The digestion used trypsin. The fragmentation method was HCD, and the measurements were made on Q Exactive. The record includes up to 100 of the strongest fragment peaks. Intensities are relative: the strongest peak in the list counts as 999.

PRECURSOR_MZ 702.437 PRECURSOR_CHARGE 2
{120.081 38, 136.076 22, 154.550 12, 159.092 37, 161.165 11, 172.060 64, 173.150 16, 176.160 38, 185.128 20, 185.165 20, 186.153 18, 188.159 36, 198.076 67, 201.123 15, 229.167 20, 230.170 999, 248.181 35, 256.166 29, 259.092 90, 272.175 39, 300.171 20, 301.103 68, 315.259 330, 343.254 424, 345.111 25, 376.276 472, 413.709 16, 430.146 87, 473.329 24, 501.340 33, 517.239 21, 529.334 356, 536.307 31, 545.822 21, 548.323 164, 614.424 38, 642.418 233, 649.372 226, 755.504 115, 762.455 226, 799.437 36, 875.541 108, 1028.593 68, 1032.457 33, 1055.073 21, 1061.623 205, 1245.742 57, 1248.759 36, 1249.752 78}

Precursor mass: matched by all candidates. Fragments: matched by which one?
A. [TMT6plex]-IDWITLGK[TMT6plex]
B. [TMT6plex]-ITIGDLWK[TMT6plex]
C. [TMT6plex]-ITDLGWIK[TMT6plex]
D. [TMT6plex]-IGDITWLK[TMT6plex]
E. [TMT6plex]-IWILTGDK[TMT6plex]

Candidate E: [TMT6plex]-IWILTGDK[TMT6plex]. b and y ions matched: 4 for A, 4 for B, 4 for C, 4 for D and 11 for E.

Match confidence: confident, 99%
Assigned peaks:
mz,ion
159.09,imm. W
230.17,intact tag
272.18,internal WI-CO
300.17,internal WI
315.26,a1
343.25,b1
376.28,y1
501.34,a2
529.33,b2
548.32,y3
614.42,a3
642.42,b3
649.37,y4
755.50,b4
762.46,y5
875.54,y6
1028.59,b7
1061.62,y7